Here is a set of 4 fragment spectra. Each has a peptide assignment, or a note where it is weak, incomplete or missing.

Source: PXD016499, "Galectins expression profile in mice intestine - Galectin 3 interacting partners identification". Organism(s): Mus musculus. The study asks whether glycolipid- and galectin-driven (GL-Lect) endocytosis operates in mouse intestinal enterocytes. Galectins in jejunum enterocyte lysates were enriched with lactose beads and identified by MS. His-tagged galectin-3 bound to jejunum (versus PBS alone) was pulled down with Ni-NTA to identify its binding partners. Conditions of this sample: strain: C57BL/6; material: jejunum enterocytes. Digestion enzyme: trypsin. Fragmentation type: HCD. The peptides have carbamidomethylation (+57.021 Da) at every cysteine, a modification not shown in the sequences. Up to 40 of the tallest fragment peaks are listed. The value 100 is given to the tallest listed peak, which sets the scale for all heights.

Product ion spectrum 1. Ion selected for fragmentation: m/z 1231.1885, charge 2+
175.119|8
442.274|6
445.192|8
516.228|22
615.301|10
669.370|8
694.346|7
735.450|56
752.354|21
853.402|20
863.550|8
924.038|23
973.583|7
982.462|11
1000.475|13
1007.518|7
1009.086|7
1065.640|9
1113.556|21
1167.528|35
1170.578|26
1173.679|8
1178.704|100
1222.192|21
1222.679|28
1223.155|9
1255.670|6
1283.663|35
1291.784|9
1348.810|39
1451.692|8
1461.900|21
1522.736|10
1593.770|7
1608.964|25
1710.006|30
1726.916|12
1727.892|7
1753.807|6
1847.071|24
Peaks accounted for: y1 +R (175.12), y4 +GPL (442.27), y7 +PPV (735.45), y8 +K (863.55), y11 +PFA (1178.70), y12 +I (1291.78), y13 +G (1348.81), y14 +L (1461.90), y15 +F (1608.96), y16 +T (1710.01), y17 +H (1847.07), y17 2+ (924.04), y18 2+ +V (973.58), y19 2+ +A (1009.09), y20 2+ +I (1065.64), y22 2+ +TD (1173.68), b4 (445.19), b5 +A (516.23), b6 +V (615.30), b7 +H (752.35), b8 +T (853.40), b9 +F (1000.48), b10 +L (1113.56), b11 +G (1170.58), b12 +I (1283.66), b16 (1726.92), b9-H2O (982.46), a12 (1255.67), parent-H2O 2+ (1222.19), parent-NH3 2+ (1222.68)
Proposed peptides:
  DTDIAVHTFLGIPFAKPPVGPLR	very strong, 99%
Precursor error: +3.9 ppm; Measured neutral mass: 2460.362 Da
Probable second peptide in the scan: DEFTNTCAADSEIELAYADVAR, charge 2, m/z 1231.05; its peaks: y9 (1007.52), y13 (1451.69), y14 (1522.74), y15 (1593.77), y16 (1753.81)

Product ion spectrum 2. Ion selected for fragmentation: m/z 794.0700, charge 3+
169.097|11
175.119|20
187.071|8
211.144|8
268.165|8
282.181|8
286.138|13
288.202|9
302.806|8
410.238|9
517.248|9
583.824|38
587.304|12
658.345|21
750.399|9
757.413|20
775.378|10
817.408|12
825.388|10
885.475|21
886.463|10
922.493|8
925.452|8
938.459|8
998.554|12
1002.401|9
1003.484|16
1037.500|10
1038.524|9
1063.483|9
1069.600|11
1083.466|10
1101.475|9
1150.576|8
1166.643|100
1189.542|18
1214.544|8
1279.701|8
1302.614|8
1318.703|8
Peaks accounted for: y1 +R (175.12), y4 +HFQ (587.30), y5 +A (658.35), y6 +V (757.41), y7 +Q (885.48), y8 +L (998.55), y9 +A (1069.60), y10 +P (1166.64), y10 2+ (583.82), b8 (1002.40), b9 +V (1101.48), b10 +I (1214.54), b9-H2O (1083.47), int. PA (169.10), int. IP (211.14), int. IPA (282.18), int. PALQ (410.24)
Proposed peptides:
  EMKGDFM[+15.9949]FVIPALQVAHFQR	weak, 60%
  EM[+15.9949]KGDFMFVIPALQVAHFQR	very weak, 35%
The doubt is over which residue is modified.
Measured neutral mass: 2379.188 Da

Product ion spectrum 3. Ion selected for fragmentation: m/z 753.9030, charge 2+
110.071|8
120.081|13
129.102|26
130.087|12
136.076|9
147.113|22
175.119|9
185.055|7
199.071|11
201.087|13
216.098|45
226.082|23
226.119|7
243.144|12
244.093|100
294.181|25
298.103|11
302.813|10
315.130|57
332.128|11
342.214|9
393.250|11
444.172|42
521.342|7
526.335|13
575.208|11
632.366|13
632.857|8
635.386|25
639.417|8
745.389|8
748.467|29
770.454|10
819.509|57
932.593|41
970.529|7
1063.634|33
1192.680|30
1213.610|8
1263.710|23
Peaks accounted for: y1 +K (147.11), y2 +F (294.18), y3 +V (393.25), y4 +K (521.34), y5 +N (635.39), y6 +I (748.47), y7 +A (819.51), y8 +L (932.59), y9 +M (1063.63), y10 +E (1192.68), y11 +A (1263.71), y11 2+ (632.37), b2 +NE (244.09), b3 +A (315.13), b4 +E (444.17), b5 +M (575.21), y1-H2O (129.10), y1-NH3 (130.09), b2-H2O (226.08), b3-NH3 (298.10), a2 (216.10), parent-NH3 2+ (745.39), int. EA (201.09), int. NK (243.14), int. AEM (332.13), int. NKV (342.21), imm F (120.08)
Proposed peptides:
  NEAEMLAINKVFK	very strong, 99%
Precursor error: +0.2 ppm; Measured neutral mass: 1505.791 Da

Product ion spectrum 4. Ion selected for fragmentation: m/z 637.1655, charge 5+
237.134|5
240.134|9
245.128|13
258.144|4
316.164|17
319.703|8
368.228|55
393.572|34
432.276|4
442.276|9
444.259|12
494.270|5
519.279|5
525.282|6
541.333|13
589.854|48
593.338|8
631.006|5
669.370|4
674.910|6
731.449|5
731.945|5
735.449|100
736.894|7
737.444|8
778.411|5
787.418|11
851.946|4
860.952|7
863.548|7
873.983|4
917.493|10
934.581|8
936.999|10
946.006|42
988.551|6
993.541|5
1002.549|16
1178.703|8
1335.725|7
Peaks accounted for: y4 (442.28), y6 2+ +PV (319.70), y7 +P (735.45), y7 2+ (368.23), y8 +K (863.55), y8 2+ (432.28), y9 +A (934.58), y10 2+ +F (541.33), y11 +P (1178.70), y11 2+ (589.85), y11 3+ (393.57), y13 2+ +GI (674.91), y14 2+ +L (731.45), b3 +GSL (258.14), b5 +VH (494.27), b6 +V (593.34), b13 (1335.73), b14 2+ +H (736.89), b15 2+ +T (787.42), b15 3+ (525.28), b16 2+ +F (860.95), b17 2+ +L (917.49), b18 2+ +G (946.01), b18 3+ (631.01), b19 2+ +I (1002.55), b3-H2O (240.13), b15-H2O 2+ (778.41), b16-H2O 2+ (851.95), b18-H2O 2+ (937.00), b19-H2O 2+ (993.54), int. VH (237.13), int. PF (245.13), int. PFA (316.16), int. PFAK (444.26), y14 2+ 13C (731.95)
Proposed peptides:
  GSLVHVKDTDIAVHTFLGIPFAKPPVGPLR	very strong, 99%
Precursor error: +3.1 ppm; Measured neutral mass: 3180.791 Da